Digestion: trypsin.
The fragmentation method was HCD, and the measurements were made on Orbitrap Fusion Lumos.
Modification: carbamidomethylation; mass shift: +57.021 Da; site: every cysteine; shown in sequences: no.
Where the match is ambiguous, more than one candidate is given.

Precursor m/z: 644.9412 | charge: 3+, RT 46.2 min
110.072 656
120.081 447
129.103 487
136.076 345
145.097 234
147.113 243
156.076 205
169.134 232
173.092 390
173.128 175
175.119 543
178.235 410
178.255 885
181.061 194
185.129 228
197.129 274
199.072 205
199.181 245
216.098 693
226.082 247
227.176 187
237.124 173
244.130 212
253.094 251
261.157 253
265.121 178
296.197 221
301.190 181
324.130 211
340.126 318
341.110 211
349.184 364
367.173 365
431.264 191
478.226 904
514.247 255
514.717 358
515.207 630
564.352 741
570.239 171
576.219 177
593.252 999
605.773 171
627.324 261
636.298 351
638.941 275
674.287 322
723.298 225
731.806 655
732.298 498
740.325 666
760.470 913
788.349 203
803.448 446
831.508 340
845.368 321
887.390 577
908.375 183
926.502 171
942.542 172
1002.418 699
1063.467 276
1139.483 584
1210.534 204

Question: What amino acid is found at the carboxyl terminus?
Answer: That is arginine (R).

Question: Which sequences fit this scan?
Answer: ENNIDHAHDFFDESSR [99%]

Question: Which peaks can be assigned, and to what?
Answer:
175.12	y1+ +R
349.18	y3+ +SS
478.23	y4+ +E
593.25	y5+ +D
740.33	y6+ +F
887.39	y7+ +F
1002.42	y8+ +D
1139.48	y9+ +H
570.24	y9++
1210.53	y10+ +A
674.29	y11++ +H
731.81	y12++ +D
788.35	y13++ +I
845.37	y14++ +N
723.30	b6+
576.22	y5-NH3+
226.08	b2-H2O+
340.13	b3-H2O+
341.11	b3-NH3+
514.72	b9-H2O++
515.21	b9-NH3++
216.10	a2+
638.94	parent-H2O+++
253.09	internal-DH
324.13	internal-DHA
110.07	imm H
120.08	imm F

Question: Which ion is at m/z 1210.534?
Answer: The ion y10+ accounts for m/z 1210.534: the last 10 residues (AHDFFDESSR), charge 1+.